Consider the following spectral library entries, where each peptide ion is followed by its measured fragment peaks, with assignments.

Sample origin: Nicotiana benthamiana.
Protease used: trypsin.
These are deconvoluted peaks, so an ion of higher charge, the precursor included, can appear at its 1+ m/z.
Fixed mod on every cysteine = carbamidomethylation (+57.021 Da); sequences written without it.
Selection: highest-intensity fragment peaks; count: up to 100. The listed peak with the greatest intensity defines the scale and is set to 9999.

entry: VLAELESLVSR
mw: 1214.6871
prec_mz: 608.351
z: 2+
masses: [1003.541,185.165,213.160,803.461,690.378,932.504,1215.623,561.335,120.081,284.197,201.087,1116.624,314.171,413.239,175.119,136.076,190.053,262.151,129.102,914.496,185.129,361.219,173.092,199.181,147.112,243.134,112.112,102.055,225.196,110.071,157.133,474.303,239.175,227.102,183.149,283.145,159.092,187.144,123.080,130.086,215.139,227.176,201.124,672.367,128.107,498.328,985.530,342.203,229.118,141.102,381.250,385.244,427.256,936.466,133.086,225.124,211.180,230.077,230.113,169.086,130.065,197.128,276.135,402.235,111.080,185.092,311.139,319.096,143.118,330.167,495.253,228.134,231.112,526.324,368.189,169.097,115.075,171.113,245.126,449.246,173.128]
heights: [9999,5073,3916,3791,3706,3300,3088,2162,1507,1256,1001,787,778,758,656,648,528,526,499,450,449,418,367,365,357,338,326,324,322,311,293,285,255,254,249,246,243,240,237,229,217,217,205,195,194,192,188,185,177,167,167,165,163,149,146,141,137,134,133,130,130,128,128,127,126,121,120,120,118,117,116,115,114,112,112,110,107,107,101,101,100]
ion: ["y(9)","a(2)","b(2)","y(7)","y(6)","y(8)",null,"y(5)",null,"b(3)","int. AE","y(10)","int. LAE","b(4)","y(1)",null,null,"y(2)",null,"y(8)-H2O","int. LA","y(3)","int. AE-CO",null,null,"int. EL",null,"E immonium",null,null,"int. LA-CO","y(4)",null,null,null,null,null,null,null,null,"int. EL-CO",null,"int. SL","y(6)-H2O",null,"a(5)","y(9)-H2O",null,null,null,null,"a(4)","int. LAEL",null,null,"int. EL-H2O",null,null,null,null,null,null,null,"y(7)++",null,null,null,null,null,"int. LES",null,null,null,"b(5)",null,null,null,null,"y(2)-NH3",null,"int. SL-CO"]
Estimated confidence: very strong, 99%

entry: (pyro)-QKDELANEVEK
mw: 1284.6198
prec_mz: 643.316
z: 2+
masses: [898.473,1284.615,689.345,129.102,288.119,802.429,240.134,1046.497,971.453,147.113,626.387,1267.607,618.308,484.202,808.396,355.160,1100.497,885.430,185.128,384.224,289.161,625.405,931.471,159.076,276.155,569.292,175.119,258.145,157.133,102.055,136.076,597.287,1171.538,661.325,271.140,130.086,722.409,284.123,387.187,314.171,466.190,337.150,456.209,970.524,730.384,173.092,120.081,375.223,222.124,1442.661,201.087,846.378,185.092,504.266,200.139,171.113,201.123,367.197,260.197,1059.545,229.118,394.742,801.420,143.118,532.284,448.178,530.272,244.165,615.358,101.071,922.488,516.289,586.325,244.092,383.193,233.128,131.081,1139.523,1010.473,911.407,183.113,366.213,339.203,343.208,758.443,1272.556,782.371,640.330,668.324,894.386,444.318,199.107,547.300,245.077,200.103,198.087,497.310,373.280,215.139,433.218]
heights: [9999,5341,5322,4282,3720,3278,2944,2490,2442,2441,1959,1878,1867,1786,1752,1732,1655,1476,1411,1400,1276,1265,1265,1233,1217,1211,1183,1174,1044,1037,1031,868,841,829,829,806,774,764,760,743,736,694,674,652,641,632,624,623,615,606,603,593,568,558,557,545,539,521,521,514,510,496,449,443,440,435,433,425,416,411,403,391,388,380,380,370,366,361,343,330,320,319,319,316,309,307,306,304,304,303,301,300,299,298,297,296,295,295,290,285]
ion: [null,null,"y(6)","y(1)-H2O",null,"y(7)","b(2)","y(9)",null,"y(1)",null,null,"y(5)","b(4)",null,"b(3)",null,null,null,null,null,null,"y(8)",null,"y(2)","a(5)",null,"y(2)-H2O",null,"E immonium",null,"b(5)",null,null,null,"y(1)-NH3",null,null,null,"int. ELA","b(4)-H2O","b(3)-H2O","b(8)++",null,null,null,null,"y(3)","b(2)-H2O",null,null,null,null,"y(4)",null,null,null,null,null,null,null,null,null,null,null,null,null,null,null,"Q immonium",null,null,null,null,null,null,null,"b(10)","b(9)","b(8)",null,null,null,null,null,null,"b(7)","a(6)","b(6)","b(8)-NH3",null,null,null,null,null,null,null,null,null,null]
Estimated confidence: very strong, 99%